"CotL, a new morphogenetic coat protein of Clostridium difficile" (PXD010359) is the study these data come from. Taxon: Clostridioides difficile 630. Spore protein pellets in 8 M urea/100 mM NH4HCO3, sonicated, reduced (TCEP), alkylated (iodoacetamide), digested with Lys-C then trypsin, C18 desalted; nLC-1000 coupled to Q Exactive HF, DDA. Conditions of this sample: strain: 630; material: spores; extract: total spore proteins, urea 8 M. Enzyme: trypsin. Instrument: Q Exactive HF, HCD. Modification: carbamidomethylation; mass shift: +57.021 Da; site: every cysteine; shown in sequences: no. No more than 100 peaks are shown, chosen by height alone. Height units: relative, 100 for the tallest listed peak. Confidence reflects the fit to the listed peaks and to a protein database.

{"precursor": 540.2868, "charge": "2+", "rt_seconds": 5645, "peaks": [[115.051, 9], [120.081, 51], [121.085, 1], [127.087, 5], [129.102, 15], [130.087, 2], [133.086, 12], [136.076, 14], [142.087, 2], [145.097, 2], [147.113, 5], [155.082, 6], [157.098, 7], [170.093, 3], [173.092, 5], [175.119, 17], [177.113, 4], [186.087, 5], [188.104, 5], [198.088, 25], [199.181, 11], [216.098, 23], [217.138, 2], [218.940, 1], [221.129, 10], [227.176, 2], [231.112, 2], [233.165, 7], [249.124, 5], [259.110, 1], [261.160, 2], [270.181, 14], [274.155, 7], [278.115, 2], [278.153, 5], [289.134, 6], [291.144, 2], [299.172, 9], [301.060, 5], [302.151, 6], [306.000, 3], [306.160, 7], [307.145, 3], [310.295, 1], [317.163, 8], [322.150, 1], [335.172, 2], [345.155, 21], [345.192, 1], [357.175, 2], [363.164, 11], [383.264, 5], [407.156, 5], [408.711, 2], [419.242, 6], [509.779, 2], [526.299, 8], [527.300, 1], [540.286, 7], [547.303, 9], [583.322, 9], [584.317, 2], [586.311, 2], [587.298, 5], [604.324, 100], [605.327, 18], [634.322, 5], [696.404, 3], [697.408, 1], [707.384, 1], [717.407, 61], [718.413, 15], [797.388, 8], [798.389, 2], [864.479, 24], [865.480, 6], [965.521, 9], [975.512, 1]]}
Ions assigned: 175.119 y1 +R, 306.160 y2 +M, 419.242 y3 +I, 547.303 y4 +Q, 274.155 y4^2, 604.324 y5 +G, 717.407 y6 +L, 864.479 y7 +F, 965.521 y8 +T, 115.051 b1 +(carb)-A, 216.098 b2 +T, 363.164 b3 +F, 289.134 y2-17, 587.298 y5-17, 198.088 b2-18, 345.155 b3-18, 188.104 a2, 335.172 a3, 540.286 prec^2, 186.087 GQ internal, 221.129 TF-28 internal, 231.112 TF-18 internal, 233.165 FL-28 internal, 249.124 TF internal, 261.160 FL internal, 299.172 LGQ internal, 120.081 immonium F, 121.085 immonium F+i, 605.327 y5+i, 718.413 y6+i, 865.480 y7+i
Best candidate: (carb)-ATFLGQIMR - good
Modifications: carbamylation on the N-terminus; Calculated mass: 1078.5593 Da; Error: -0.3 ppm; Matched intensity: 70%; Bonds covered: 8 of 8; From protein: UDP-N-acetylmuramate--L-alanine ligase (murC, Q181B7); Residues: 91-99; Neutral mass: 1078.559 Da